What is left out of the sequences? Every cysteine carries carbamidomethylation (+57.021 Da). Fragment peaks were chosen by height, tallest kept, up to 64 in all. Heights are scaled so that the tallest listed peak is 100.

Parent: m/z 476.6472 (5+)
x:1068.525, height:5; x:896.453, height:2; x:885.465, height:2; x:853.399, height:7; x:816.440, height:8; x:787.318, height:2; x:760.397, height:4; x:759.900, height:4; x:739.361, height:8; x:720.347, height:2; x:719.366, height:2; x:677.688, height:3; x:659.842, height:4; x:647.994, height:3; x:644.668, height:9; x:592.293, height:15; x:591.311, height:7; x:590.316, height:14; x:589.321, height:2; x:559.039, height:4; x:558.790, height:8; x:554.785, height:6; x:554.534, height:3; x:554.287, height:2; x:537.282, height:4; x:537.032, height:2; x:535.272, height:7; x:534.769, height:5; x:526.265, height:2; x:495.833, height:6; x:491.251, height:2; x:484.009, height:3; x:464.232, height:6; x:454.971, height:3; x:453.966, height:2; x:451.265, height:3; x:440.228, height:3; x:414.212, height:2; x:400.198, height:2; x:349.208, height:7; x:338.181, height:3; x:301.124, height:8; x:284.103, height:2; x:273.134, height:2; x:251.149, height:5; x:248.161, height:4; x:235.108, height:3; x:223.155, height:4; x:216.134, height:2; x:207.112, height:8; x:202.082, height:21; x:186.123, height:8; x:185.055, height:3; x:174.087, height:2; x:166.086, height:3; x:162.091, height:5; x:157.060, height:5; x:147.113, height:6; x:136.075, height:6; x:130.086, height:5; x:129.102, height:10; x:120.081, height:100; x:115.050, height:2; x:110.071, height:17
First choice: FSNVYHLSIHISKNFGADTTK
How sure: very strong, 99%
Not ruled out: none
Mods: none
Elemental formula: C108H163N29O32
Matched intensity: 77%
Measured neutral mass: 2378.200 Da
Stretches of unproven order: F1-S2, N3-V4, S8-I9
Ion assignments:
imm(H): 110.071
imm(F): 120.081
y1-H2O: 129.102
y1-NH3: 130.086
imm(Y): 136.075
y1: 147.113
internal SN-CO: 174.087
internal SN: 202.082
a2: 207.112
internal SK: 216.134
internal HL-CO: 223.155
b2: 235.108
y2: 248.161
internal HL: 251.149
internal HLS: 338.181
y3: 349.208
b10+++: 400.198
internal YHL: 414.212
y12+++: 440.228
internal HLSI: 451.265
y4: 464.232
y9++: 491.251
y10++: 534.769
y5: 535.272
y16+++: 590.316
y11++: 591.311
y6: 592.293
y17+++: 644.668
y12++: 659.842
y7: 739.361
y14++: 759.900
y14++ isotope: 760.397
y15++: 816.440
y8: 853.399
b15-H2O++: 885.465
y10: 1068.525

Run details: The specimen is from Homo sapiens. Peptides were produced with trypsin as the protease. Fragmentation: HCD.